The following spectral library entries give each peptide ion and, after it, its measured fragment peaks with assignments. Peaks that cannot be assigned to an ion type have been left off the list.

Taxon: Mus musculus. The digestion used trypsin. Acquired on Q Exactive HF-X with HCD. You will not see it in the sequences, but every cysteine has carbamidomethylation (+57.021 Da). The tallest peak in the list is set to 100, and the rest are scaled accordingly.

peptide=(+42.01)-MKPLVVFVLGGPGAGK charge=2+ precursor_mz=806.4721
120.081 : 29% = immonium F
129.103 : 100% = y1-H2O
130.087 : 3% = y1-NH3
147.113 : 7% = y1
187.108 : 11% = y2-NH3
204.135 : 5% = y2
310.213 : 10% = int(PLV)
409.284 : 4% = int(PLVV)
429.249 : 5% = y5
438.308 : 6% = int(KPLV)
486.269 : 5% = y6
512.290 : 4% = b4
543.289 : 15% = y7
611.361 : 4% = b5
655.893 : 4% = y14^2
656.378 : 12% = y8
719.944 : 7% = y15^2
755.441 : 6% = y9
902.509 : 17% = y10
1001.580 : 21% = y11
1100.647 : 12% = y12
1310.781 : 32% = y14
Confidence: 99%